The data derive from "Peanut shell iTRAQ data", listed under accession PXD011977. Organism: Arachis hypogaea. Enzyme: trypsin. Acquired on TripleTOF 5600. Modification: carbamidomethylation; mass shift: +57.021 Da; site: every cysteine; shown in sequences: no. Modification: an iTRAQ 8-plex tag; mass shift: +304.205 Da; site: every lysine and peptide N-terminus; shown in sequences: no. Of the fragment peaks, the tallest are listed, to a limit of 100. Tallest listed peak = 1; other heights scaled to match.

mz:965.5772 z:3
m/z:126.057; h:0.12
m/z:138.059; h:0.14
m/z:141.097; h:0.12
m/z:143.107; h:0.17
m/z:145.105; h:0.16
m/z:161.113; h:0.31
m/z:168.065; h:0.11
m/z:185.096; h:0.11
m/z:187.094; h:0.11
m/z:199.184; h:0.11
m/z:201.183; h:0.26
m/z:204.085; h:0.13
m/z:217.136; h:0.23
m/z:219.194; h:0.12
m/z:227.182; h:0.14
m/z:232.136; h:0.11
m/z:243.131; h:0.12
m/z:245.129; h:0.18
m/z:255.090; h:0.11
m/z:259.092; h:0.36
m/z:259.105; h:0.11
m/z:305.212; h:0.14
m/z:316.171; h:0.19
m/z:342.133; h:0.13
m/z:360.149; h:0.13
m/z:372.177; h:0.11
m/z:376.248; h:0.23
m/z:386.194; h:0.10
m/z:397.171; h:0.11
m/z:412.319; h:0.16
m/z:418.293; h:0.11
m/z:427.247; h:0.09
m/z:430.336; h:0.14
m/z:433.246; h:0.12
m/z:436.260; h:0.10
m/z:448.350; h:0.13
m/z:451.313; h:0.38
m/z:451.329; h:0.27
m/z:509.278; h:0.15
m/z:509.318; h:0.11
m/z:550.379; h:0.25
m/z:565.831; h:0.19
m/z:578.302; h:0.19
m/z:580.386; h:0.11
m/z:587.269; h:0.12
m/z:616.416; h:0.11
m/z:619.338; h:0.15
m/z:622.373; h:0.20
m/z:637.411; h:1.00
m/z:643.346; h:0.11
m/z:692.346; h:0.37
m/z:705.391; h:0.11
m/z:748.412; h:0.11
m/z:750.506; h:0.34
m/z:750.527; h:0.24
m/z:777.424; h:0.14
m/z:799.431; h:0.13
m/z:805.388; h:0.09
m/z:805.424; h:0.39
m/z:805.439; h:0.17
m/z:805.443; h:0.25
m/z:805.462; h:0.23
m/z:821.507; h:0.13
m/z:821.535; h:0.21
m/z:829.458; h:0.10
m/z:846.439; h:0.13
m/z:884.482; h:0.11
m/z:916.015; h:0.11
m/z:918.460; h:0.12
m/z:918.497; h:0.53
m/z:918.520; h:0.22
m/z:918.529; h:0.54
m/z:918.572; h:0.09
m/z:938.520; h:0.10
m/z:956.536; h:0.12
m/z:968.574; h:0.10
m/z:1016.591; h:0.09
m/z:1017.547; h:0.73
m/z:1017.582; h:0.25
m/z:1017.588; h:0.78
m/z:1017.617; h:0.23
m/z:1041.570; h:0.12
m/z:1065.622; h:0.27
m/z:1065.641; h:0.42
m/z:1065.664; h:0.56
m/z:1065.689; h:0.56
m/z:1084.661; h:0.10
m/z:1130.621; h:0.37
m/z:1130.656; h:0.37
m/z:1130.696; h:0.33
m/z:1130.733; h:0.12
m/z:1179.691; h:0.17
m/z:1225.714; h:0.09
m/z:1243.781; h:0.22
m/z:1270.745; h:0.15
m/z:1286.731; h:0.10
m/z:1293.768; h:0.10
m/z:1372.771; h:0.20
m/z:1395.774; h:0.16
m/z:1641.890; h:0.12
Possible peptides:
#1 ASNNLLVILEETGGNPFAISVK	90%
Intensity explained: 18%
Bonds covered: 10 of 21
Protein match: Beta-galactosidase (Ahy_B03g068786, A0A445AAT1)
Residues: 840-861
Species: Arachis hypogaea
Observed mass: 2893.710 Da
Order taken from the database: S2-V7, I8-T12, P16-F17
Peaks accounted for: 637.411: y3, 1065.664: y7, 451.313: y1, 750.506: y4, 550.379: y2, 376.248: b1, 821.535: y5, 1179.691: y8, 305.212: intact tag, 1641.890: b13-NH3, 1293.768: y10, 1016.591: b7, 1225.714: b9-NH3